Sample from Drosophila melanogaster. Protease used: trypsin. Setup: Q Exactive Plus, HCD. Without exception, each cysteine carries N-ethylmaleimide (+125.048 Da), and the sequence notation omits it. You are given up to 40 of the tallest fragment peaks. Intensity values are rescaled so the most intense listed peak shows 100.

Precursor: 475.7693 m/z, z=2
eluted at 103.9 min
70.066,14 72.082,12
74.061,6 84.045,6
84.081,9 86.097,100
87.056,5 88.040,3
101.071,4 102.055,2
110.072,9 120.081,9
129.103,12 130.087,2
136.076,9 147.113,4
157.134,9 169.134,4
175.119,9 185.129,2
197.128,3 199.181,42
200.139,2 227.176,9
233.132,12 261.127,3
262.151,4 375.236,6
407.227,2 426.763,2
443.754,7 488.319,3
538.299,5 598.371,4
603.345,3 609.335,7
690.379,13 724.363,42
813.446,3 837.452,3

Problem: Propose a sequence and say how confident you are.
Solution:
- LIDAYLSR: 0.99

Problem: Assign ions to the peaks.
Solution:
86.097	immonium L/I
88.040	immonium D
136.076	immonium Y
175.119	y(1)
199.181	a(2)
227.176	b(2)
262.151	y(2)
375.236	y(3)
538.299	y(4)
609.335	y(5)
724.363	y(6)
837.452	y(7)